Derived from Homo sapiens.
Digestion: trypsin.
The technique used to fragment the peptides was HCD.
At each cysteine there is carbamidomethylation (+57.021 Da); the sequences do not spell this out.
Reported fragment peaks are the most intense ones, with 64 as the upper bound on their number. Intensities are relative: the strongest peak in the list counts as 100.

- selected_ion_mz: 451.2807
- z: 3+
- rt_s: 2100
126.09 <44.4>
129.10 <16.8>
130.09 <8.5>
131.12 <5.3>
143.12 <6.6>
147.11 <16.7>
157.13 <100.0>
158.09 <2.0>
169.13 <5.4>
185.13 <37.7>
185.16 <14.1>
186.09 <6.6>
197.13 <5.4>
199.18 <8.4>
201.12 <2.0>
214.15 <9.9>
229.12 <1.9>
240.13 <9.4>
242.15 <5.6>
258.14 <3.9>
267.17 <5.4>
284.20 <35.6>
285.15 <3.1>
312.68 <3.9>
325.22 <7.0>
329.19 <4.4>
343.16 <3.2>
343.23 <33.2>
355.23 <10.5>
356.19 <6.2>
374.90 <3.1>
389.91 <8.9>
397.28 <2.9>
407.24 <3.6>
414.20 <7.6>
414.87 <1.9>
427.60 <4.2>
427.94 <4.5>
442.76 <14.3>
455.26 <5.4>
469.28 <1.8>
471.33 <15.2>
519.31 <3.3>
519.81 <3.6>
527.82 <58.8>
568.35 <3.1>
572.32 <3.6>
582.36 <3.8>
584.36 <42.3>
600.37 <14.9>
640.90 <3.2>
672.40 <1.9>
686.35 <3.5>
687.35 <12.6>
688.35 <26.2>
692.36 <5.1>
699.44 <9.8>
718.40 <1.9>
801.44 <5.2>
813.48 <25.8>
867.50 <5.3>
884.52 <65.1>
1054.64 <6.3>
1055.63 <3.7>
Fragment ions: 147.11 is y1 +K, 343.23 is y3 +PV, 471.33 is y4 +K, 600.37 is y5 +E, 699.44 is y6 +V, 813.48 is y7 +N, 407.24 is y7²⁺, 884.52 is y8 +A, 442.76 is y8²⁺, 527.82 is y9²⁺ +K(+42.01), 584.36 is y10²⁺ +L, 389.91 is y10³⁺, 640.90 is y11²⁺ +L, 427.60 is y11³⁺, 185.13 is b2 +AL, 129.10 is y1-H2O, 130.09 is y1-NH3, 325.22 is y3-H2O, 582.36 is y5-H2O, 867.50 is y8-NH3, 519.31 is y9-NH3²⁺, 157.13 is a2, 158.09 is AN-CO internal, 169.13 is PV-CO internal, 186.09 is AN internal, 197.13 is PV internal, 201.12 is VE-CO internal, 214.15 is K(+42.01)A-CO internal, 229.12 is VE internal, 240.13 is EK-H2O internal, 242.15 is K(+42.01)A internal, 258.14 is EK internal, 284.20 is LK(+42.01) internal, 285.15 is ANV internal, 343.16 is NVE internal, 355.23 is LK(+42.01)A internal, 356.19 is K(+42.01)AN internal, 397.28 is LLK(+42.01) internal, 414.20 is ANVE internal, 455.26 is K(+42.01)ANV internal, 469.28 is LK(+42.01)AN internal, 126.09 is imm K(ac)-NH3, 143.12 is imm K(ac), 427.94 is y11³⁺ 13C, 519.81 is y9-NH3²⁺ 13C
Sequence: ALLK(+42.01)ANVEKPVK, probability 99%
Modifications: acetylation on K4
Molecular formula: C62H110N16O17
Bonds covered: 10 of 11
Species: Homo sapiens
Measured neutral mass: 1350.820 Da
Stretches of unproven order: P10-V11